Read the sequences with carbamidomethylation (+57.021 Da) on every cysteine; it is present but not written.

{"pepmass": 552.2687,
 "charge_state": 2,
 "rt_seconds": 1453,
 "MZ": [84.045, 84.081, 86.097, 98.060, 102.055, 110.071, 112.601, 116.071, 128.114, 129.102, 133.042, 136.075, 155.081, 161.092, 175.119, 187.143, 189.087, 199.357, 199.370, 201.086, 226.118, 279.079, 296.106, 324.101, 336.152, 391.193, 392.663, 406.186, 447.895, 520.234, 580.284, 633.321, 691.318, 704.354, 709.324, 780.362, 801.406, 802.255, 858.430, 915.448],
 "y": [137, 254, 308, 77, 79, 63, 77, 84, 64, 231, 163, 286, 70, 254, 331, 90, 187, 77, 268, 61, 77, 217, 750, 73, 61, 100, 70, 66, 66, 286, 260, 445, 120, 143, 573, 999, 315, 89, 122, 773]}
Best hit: TSGGPALESER
Certainty: very high, 99%
Calculated monoisotopic mass: 1102.5255 Da
Share of listed intensity explained: 41%
Cleavages seen: 8 of 10
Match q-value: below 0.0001
Organism: Schistosoma mansoni
Measured neutral mass: 1102.523 Da
Residues whose order the peaks leave open: T1-S2, S9-E10
Annotated peaks: 175.119 y1; 391.193 y3; 520.234 y4; 633.321 y5; 704.354 y6; 801.406 y7; 858.430 y8; 915.448 y9; 189.087 b2; 161.092 a2; 226.118 internal-GPA; 84.045 imm(E-H2O); 86.097 imm(L/I); 102.055 imm(E)

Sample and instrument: The sample is from Schistosoma mansoni. The sample: material: esophageal fragment of adult worm; time: adult, 45 days after mouse infection. The protein sample was treated with trypsin for digestion. Spectra were acquired on Q Exactive HF.